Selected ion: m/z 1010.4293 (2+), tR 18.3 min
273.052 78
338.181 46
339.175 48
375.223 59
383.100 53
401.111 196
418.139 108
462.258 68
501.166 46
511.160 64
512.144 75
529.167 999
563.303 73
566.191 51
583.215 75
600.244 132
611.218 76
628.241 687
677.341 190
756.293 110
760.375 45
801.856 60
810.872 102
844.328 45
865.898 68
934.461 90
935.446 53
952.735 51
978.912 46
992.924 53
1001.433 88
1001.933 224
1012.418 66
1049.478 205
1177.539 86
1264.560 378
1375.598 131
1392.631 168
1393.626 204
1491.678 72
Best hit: C[Pyro-carbamidomethyl]EQQVQSQDQENTSDLK - 0.75 or something else - 0.25
Ion assignments: 273.052 -> b2 | 375.223 -> y3 | 383.100 -> b3-H2O | 401.111 -> b3 | 462.258 -> y4 | 511.160 -> b4-H2O | 512.144 -> b4-NH3 | 529.167 -> b4 | 563.303 -> y5 | 600.244 -> a5 | 611.218 -> b5-NH3 | 628.241 -> b5 | 677.341 -> y6 | 756.293 -> b6 | 801.856 -> y14-NH3++ | 865.898 -> y15-NH3++ | 934.461 -> y8 | 1001.433 -> parent-H2O++ | 1001.933 -> parent-NH3++ | 1049.478 -> y9 | 1177.539 -> y10 | 1264.560 -> y11 | 1375.598 -> y12-NH3 | 1392.631 -> y12 | 1393.626 -> y12 M+1 | 1491.678 -> y13

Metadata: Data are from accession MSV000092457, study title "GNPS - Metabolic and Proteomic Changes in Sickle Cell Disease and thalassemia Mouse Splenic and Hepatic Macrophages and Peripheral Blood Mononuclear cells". Origin (species): Mus musculus. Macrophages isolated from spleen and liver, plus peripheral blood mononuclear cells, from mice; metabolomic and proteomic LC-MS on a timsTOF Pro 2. Experimental condition: material: spleen macrophages; health: beta-thalassemia; genotype: Hbbth3/+ (heterozygous beta1/beta2 globin deletion). The enzyme used for digestion was trypsin. Tandem mass spectra were obtained on timsTOF Pro 2.